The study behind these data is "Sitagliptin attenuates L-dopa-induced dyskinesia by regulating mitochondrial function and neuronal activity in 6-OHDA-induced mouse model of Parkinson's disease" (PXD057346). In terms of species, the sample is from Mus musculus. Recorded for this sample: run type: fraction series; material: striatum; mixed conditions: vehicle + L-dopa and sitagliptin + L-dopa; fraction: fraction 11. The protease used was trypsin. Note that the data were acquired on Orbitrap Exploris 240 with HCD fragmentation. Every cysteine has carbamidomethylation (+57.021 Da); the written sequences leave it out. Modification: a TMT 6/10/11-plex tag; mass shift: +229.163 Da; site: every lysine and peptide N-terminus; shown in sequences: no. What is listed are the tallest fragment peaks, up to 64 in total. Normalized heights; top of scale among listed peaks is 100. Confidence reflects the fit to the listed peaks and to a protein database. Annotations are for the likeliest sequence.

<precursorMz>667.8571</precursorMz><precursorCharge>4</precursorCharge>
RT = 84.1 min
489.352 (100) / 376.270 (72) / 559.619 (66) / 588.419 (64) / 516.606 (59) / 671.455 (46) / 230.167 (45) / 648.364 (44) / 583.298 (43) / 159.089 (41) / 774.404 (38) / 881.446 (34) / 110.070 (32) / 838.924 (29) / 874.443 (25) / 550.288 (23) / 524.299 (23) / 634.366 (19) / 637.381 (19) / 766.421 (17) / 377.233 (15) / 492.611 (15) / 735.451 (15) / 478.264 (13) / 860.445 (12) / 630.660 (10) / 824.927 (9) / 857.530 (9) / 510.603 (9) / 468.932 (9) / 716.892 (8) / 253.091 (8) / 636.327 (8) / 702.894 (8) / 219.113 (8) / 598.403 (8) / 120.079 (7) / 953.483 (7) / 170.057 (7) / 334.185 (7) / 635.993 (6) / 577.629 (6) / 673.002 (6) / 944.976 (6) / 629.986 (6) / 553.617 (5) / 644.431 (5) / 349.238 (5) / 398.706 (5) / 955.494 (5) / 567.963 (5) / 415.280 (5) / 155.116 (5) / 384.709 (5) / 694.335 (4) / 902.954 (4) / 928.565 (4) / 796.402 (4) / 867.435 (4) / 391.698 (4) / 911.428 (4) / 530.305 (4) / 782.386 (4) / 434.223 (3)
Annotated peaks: 110.070: imm. H, 120.079: imm. F, 159.089: imm. W, 230.167: whole tag, 253.091: int HD, 349.238: a(1), 376.270: y(1), 377.233: b(1), 415.280: int GK, 478.264: b(8)+++, 489.352: y(2), 516.606: b(9)+++, 524.299: b(2), 530.305: int N[Deamidated]GK, 559.619: b(10)+++, 583.298: b(11)+++, 588.419: y(3), 637.381: b(3), 648.364: b(7)++, 671.455: y(4)-CH4SO, 694.335: b(13)+++, 716.892: b(8)++, 735.451: y(4), 766.421: b(4), 774.404: b(9)++, 838.924: b(10)++, 857.530: y(5)-CH4SO, 874.443: b(11)++, 881.446: b(5), 928.565: y(6)-CH4SO
Candidate: FFLEN[Deamidated]GKHDEAWM[Oxidation]VLK (99%)
Modified residues: deamidation on N5 and oxidation on M13
Calculated mass: 2667.4339 Da
Matched intensity: 78%
Protein: Synaptic vesicle glycoprotein 2A (Sv2a, Q9JIS5)
Residues the ladder does not order: G6-K7